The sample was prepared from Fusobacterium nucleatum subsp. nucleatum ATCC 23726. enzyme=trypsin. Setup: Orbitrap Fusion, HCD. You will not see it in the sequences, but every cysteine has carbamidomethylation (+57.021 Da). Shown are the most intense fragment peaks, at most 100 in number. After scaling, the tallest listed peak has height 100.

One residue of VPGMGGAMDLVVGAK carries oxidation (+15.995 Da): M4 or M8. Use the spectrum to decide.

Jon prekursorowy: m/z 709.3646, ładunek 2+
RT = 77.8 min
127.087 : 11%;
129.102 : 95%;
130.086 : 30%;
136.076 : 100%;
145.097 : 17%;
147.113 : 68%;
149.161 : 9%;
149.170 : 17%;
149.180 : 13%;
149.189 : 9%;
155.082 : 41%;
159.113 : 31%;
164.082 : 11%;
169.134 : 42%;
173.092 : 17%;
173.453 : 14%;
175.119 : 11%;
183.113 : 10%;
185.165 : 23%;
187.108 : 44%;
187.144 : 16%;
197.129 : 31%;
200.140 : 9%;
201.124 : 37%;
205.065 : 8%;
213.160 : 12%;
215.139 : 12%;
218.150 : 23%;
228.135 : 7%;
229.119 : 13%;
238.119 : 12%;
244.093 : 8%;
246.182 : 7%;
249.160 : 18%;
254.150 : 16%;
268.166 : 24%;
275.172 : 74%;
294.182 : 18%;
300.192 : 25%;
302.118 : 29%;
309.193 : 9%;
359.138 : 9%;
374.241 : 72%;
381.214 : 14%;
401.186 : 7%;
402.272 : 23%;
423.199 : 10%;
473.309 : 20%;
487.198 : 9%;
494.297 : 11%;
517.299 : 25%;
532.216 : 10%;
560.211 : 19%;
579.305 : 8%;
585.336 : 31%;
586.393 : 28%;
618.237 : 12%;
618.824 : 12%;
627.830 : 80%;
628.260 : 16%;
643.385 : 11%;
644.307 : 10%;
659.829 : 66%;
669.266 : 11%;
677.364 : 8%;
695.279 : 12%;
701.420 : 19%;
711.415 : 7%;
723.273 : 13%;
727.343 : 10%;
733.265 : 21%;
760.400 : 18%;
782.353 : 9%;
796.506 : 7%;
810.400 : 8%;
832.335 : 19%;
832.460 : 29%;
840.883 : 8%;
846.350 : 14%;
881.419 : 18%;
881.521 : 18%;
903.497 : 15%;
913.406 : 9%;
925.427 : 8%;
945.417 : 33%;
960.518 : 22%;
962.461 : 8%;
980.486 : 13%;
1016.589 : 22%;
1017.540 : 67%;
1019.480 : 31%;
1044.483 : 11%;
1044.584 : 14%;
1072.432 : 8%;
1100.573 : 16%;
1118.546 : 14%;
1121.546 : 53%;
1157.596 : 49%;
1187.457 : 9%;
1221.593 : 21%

Ion(s) y8 at 832.460, y10 at 960.518 and y11 at 1017.540: match for M4, no match for M8. site: M4 | peptide: VPGM[Oxidation]GGAMDLVVGAK.

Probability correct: 0.99
Ion assignments:
147.113  y1
218.150  y2
275.172  y3
374.241  y4
473.309  y5
586.393  y6
701.420  y7
832.460  y8
903.497  y9
960.518  y10
1017.540  y11
1221.593  y13
659.829  y14 2+
197.129  b2
254.150  b3
401.186  b4
832.335  b9
945.417  b10
1044.483  b11
129.102  y1-H2O
130.086  y1-NH3
200.140  y2-H2O
201.124  y2-NH3
1100.573  y12-CH4SO
1157.596  y13-CH4SO
627.830  y14-CH4SO 2+
881.419  b10-CH4SO
980.486  b11-CH4SO
169.134  a2
677.364  prec-CH4SO 2+
228.135  internal-VGA
302.118  internal-PGM[Oxidation]
359.138  internal-PGM[Oxidation]G
487.198  internal-PGM[Oxidation]GGA
Probably co-isolated: ATLYDGSYHPVDSNDLSFK, 3+, precursor 710.33. Ions: b2 173.092, y2 294.182, y3 381.214, y4 494.297, y7 810.400, y8 925.427, y10 1121.546